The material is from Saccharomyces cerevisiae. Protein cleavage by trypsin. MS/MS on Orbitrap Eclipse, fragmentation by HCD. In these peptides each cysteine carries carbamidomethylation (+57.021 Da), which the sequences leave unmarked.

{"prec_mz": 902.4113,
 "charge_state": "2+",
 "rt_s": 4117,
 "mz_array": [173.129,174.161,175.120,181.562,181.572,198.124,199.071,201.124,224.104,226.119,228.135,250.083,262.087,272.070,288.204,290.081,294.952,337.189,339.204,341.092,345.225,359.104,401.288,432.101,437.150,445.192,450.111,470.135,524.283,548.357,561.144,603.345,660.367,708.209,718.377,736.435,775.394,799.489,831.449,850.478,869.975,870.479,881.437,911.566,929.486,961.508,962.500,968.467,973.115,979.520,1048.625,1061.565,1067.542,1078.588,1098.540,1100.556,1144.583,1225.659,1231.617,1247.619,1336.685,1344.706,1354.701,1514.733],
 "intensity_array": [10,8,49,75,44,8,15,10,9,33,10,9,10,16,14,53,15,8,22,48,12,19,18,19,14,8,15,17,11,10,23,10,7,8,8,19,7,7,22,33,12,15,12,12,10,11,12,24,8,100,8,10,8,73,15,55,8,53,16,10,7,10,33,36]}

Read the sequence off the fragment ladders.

The precursor at m/z 902.4113 with charge 2+ has a neutral mass of 1802.808 Da.

Reading the y ions from the C-terminus, with water plus a proton (19.018) as the start:
y1 175.120: +156.102 = R
y2 288.204: +113.084 = L/I
y3 401.288: +113.084 = L/I
y4 548.357: +147.069 = F
y6 736.435: +188.078 = tentatively G + M, or S + T, order unknown
y7 850.478: +114.043 = N
y8 979.520: +129.042 = E
y9 1078.588: +99.068 = V
y10 1225.659: +147.071 = F
y11 1354.701: +129.042 = E
y12 1514.733: +160.032 = C(+57.02)
Remaining mass between the last y ion and MH+: 289.08 = tentatively C(+57.02) + E, order unknown

For the b series, read from the N-terminus and start from a proton (1.007):
b2 290.081: +289.074 = tentatively C(+57.02) + E, order unknown
b3 450.111: +160.030 = C(+57.02)

Sequence with mass gaps: <289.074>CEFVEN<188.078>FLLR. L = Leu or Ile.

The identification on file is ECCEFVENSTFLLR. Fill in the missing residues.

Gap 289.074 -> EC[Carbamidomethyl] (289.073)
Gap 188.078 -> ST (188.080)
The whole peptide comes to 1802.797 Da, against 1802.808 measured.

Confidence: very high
Labelled peaks:
  175.120 y1
  288.204 y2
  401.288 y3
  548.357 y4
  736.435 y6
  850.478 y7
  979.520 y8
  1078.588 y9
  1225.659 y10
  1354.701 y11
  1514.733 y12
  290.081 b2
  450.111 b3
  961.508 y8-H2O
  962.500 y8-NH3
  1061.565 y9-NH3
  1336.685 y11-H2O
  272.070 b2-H2O
  432.101 b3-H2O
  561.144 b4-H2O
  708.209 b5-H2O
  262.087 a2
  437.150 internal CEF